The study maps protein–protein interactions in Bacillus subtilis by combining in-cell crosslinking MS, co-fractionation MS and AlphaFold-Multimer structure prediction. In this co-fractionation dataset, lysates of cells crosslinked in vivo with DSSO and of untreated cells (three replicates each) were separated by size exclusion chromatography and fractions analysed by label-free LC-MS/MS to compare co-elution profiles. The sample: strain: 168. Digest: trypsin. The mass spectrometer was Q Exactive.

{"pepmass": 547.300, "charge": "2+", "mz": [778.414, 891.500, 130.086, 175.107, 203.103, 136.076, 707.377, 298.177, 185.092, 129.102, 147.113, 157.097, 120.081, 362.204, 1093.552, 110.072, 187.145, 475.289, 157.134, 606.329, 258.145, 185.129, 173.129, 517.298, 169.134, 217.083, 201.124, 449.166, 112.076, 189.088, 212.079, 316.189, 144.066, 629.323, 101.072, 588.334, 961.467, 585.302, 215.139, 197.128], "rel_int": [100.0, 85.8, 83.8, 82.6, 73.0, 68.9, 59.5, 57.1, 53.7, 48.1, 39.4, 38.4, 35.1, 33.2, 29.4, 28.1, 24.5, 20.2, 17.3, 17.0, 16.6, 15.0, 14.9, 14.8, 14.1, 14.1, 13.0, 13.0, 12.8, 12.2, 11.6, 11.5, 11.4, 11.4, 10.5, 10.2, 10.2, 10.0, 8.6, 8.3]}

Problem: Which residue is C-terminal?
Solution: K, that is, lysine.

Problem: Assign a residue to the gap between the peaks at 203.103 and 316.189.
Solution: They sit 113.086 apart, and that matches leucine or isoleucine (L/I) (residue mass 113.084).

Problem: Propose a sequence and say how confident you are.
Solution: TTLATMLSQK
How sure: 99%

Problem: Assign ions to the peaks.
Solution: 101.072 (immonium Q), 129.102 (y1-H2O), 130.086 (y1-NH3), 147.113 (y1), 157.134 (internal LA-CO), 173.129 (internal LS-CO), 175.107 (a2), 185.092 (b2-H2O), 185.129 (internal LA), 187.145 (internal TL-CO), 197.128 (internal TL-H2O), 201.124 (internal LS), 203.103 (b2), 215.139 (internal TL), 258.145 (y2-NH3), 298.177 (b3-H2O), 316.189 (b3), 362.204 (y3), 475.289 (y4), 606.329 (y5), 707.377 (y6), 778.414 (y7), 891.500 (y8)

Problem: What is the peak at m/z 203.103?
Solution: m/z 203.103 is due to b2, that is, the first 2 residues (TT), charge 1+.

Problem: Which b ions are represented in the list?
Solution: b2 and b3.

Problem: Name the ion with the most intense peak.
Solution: The peak at m/z 778.414 belongs to y7, i.e. the last 7 residues (ATMLSQK), charge 1+.

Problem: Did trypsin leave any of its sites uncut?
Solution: None present.